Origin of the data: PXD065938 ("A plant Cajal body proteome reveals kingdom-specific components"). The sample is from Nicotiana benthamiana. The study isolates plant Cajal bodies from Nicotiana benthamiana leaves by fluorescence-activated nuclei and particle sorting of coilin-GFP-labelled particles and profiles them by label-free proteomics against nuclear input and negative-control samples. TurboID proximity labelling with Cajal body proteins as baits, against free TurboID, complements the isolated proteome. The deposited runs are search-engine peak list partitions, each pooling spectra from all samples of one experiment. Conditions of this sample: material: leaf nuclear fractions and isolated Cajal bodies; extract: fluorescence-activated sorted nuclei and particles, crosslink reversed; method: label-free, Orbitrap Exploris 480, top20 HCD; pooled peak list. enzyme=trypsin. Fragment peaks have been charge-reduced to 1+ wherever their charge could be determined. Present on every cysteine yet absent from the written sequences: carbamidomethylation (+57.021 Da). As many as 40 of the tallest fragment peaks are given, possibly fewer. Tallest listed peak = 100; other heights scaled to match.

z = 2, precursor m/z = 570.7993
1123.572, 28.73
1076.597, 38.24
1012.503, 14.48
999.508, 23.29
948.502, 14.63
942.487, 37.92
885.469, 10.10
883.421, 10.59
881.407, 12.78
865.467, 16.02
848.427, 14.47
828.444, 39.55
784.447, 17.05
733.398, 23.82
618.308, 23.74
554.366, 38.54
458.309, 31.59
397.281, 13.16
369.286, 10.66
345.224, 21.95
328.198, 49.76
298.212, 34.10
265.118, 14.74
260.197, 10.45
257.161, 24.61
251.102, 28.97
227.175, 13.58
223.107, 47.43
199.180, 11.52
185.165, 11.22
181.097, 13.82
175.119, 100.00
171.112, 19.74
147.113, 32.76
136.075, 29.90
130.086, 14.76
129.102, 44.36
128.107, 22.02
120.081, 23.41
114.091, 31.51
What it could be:
* KM[Oxidation]ELDTFLK | 0.90
Modifications: oxidation on M2 | Theoretical neutral mass: 1139.5896 Da | Precursor error: -4.9 ppm | Explained intensity: 18% | Backbone bonds with an ion: 4 of 8 | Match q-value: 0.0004 | Precursor neutral mass: 1139.584 Da | Order not fixed by the main ion series: E3-F7
Peak identities: 120.08 (F immonium); 129.10 (y1-H2O); 130.09 (y1-NH3); 147.11 (y1); 260.20 (y2); 865.47 (y7); 881.41 (b7); 948.50 (y8-CH4SO); 1012.50 (y8)